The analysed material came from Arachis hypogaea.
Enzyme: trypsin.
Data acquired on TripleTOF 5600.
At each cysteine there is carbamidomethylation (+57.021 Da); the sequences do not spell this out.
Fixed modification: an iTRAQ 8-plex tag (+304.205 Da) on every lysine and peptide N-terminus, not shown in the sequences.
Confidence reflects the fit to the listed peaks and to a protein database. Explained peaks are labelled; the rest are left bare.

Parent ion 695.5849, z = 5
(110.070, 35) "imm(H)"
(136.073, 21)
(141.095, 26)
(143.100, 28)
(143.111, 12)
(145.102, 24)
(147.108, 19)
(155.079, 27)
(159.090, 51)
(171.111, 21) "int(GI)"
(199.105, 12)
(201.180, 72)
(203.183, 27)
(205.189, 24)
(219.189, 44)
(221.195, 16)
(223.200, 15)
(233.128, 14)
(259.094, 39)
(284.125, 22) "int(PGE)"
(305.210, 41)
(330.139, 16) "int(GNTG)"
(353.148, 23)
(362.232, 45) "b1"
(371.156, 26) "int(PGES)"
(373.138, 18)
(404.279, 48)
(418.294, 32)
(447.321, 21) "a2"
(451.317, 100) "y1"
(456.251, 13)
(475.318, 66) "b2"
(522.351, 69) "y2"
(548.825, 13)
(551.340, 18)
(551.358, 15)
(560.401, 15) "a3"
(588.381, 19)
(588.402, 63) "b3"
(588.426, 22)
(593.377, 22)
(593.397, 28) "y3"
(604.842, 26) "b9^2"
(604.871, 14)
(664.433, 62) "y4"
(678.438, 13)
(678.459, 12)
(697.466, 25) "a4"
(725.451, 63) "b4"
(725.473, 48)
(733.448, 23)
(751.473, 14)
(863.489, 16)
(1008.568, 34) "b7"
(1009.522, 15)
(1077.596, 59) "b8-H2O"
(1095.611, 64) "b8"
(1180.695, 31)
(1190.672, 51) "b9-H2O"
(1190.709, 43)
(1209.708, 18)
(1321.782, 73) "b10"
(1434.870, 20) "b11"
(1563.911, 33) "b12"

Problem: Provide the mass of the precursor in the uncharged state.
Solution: In daltons, 3472.888, from (m/z − 1.00728) × 5.

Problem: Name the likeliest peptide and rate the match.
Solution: GLIHPGESILIEPTSGNTGIGLAFMAAAK
How sure: 0.99

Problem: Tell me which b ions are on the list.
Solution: b1, b2, b3, b4, b7, b8, b9, b10, b11 and b12.